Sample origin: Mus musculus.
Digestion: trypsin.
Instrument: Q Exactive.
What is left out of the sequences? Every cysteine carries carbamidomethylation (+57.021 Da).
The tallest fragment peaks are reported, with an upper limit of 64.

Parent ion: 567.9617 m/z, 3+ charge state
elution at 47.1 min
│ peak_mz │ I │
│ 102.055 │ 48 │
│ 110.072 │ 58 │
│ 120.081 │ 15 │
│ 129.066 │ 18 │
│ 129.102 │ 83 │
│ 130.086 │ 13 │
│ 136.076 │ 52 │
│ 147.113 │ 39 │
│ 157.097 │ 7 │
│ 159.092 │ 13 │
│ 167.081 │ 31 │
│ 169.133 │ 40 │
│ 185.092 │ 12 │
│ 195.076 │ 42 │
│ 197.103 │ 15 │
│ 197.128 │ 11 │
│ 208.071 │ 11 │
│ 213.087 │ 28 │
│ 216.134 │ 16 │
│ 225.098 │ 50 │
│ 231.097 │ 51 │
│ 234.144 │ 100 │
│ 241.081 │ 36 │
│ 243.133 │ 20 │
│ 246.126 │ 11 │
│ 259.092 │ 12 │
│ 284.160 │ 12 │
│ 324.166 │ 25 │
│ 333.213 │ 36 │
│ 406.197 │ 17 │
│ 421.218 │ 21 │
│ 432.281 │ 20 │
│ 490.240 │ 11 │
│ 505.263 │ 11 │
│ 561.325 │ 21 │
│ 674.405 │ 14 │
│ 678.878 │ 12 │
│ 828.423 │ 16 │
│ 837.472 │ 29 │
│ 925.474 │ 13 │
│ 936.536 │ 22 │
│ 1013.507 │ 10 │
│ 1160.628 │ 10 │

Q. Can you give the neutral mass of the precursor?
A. With 1.00728 as the proton mass, (m/z − 1.00728) × 3 = 1700.863 Da.

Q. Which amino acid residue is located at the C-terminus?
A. Lysine (K)

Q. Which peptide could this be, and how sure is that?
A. EESPVSHVYLEVVSK (0.99)

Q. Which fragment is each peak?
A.
102.055	a1
110.072	immonium H
129.102	y1-H2O
130.086	y1-NH3
136.076	immonium Y
147.113	y1
157.097	SP-CO internal
167.081	SP-H2O internal
169.133	PV-CO internal
185.092	SP internal
197.103	SH-CO internal
197.128	PV internal
216.134	y2-H2O
225.098	SH internal
231.097	a2
234.144	y2
241.081	b2-H2O
243.133	LE internal
259.092	b2
284.160	SPV internal
324.166	VSH internal
333.213	y3
406.197	YLE internal
421.218	PVSH internal
432.281	y4
505.263	VYLE internal
561.325	y5
674.405	y6
678.878	y12^2
837.472	y7
936.536	y8
1160.628	y10

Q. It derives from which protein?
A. Complement C5 (C5, P06684), residues 95 to 109; it is shared, with other genes numbering 1.

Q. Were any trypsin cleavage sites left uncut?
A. There are none.